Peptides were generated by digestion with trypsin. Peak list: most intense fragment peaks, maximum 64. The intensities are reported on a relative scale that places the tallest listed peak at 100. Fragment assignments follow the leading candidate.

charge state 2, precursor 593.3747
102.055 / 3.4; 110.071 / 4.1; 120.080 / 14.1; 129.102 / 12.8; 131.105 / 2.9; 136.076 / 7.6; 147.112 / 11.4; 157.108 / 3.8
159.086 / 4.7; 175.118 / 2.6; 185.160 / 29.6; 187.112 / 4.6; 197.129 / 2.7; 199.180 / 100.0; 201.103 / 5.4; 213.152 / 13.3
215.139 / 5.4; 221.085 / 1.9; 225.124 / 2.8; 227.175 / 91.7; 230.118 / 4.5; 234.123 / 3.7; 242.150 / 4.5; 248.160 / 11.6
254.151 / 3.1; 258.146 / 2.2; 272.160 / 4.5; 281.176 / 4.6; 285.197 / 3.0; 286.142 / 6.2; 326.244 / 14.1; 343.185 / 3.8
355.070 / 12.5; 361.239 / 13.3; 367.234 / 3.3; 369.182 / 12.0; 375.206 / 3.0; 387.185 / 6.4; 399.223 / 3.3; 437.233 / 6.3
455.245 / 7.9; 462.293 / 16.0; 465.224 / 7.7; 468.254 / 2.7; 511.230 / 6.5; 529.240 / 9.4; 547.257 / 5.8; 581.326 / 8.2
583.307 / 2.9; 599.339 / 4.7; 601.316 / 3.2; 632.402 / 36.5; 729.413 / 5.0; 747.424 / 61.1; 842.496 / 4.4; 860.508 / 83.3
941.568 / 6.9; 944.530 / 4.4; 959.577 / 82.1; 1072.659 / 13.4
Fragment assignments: y1 147.112, y2 248.160, y4 462.293, y6 632.402, y7 747.424, y8 860.508, y9 959.577, y10 1072.659, b2 227.175, b3 326.244, y1-H2O 129.102, y7-H2O 729.413, y8-H2O 842.496, y9-H2O 941.568, a2 199.180, int(LT-H2O) 197.129, int(LT) 215.139, int(GLT-H2O) 254.151, int(GLT) 272.160, int(DGLT) 387.185, int(LDGL) 399.223
Possible sequences:
1. LLVLDGLTLTK - very high, 99%
Modified residues: none
Chemical formula: C55H100N12O16
Bond coverage: 8 of 10
Observed mass: 1184.735 Da
Order not shown by the fragments: G6-L7, T8-L9